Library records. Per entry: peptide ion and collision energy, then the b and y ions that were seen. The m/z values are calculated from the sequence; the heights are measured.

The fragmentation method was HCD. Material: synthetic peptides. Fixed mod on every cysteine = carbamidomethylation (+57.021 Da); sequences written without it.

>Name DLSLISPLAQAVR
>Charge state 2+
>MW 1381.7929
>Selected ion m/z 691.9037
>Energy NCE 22
MZ, rel. int. (%), annotation
175.119, 2, y1
229.118, 7, b2
274.187, 2, y2
316.150, 12, b3
345.224, 2, y3
377.732, 2, y7(2+)
421.248, 2, y8(2+)
429.234, 30, b4
473.283, 3, y4
477.790, 2, y9(2+)
534.332, 3, y10(2+)
542.318, 25, b5
544.320, 3, y5
577.848, 7, y11(2+)
629.350, 13, b6
657.404, 1, y6
754.457, 48, y7
841.489, 100, y8
910.524, 1, b9
954.573, 41, y9
1067.657, 6, y10
1154.689, 6, y11

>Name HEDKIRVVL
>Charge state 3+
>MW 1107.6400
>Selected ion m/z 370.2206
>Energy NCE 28
MZ, rel. int. (%), annotation
132.102, 58, y1
231.170, 7, y2
255.619, 2, b4(2+)
267.109, 34, b2
312.161, 4, b5(2+)
364.263, 4, y6(2+)
382.136, 21, b3
390.212, 89, b6(2+)
439.746, 80, b7(2+)
486.340, 31, y4
489.280, 100, b8(2+)
510.231, 11, b4
599.424, 22, y5
623.315, 1, b5
779.416, 2, b6
878.484, 4, b7

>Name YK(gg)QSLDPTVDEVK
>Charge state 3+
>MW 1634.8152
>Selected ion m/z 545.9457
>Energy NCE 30
MZ, rel. int. (%), annotation
136.074, 19, Y immonium
147.113, 12, y1
246.181, 18, y2
311.153, 3, b4(2+)
345.687, 6, y6(2+)
367.695, 3, b5(2+)
375.224, 7, y3
394.213, 100, y7(2+)
406.208, 14, b2
425.209, 10, b6(2+)
451.727, 5, y8(2+)
490.251, 18, y4
534.267, 18, b3
589.319, 30, y5
621.299, 27, b4
690.367, 42, y6
734.383, 19, b5
787.420, 91, y7
849.410, 34, b6
902.447, 24, y8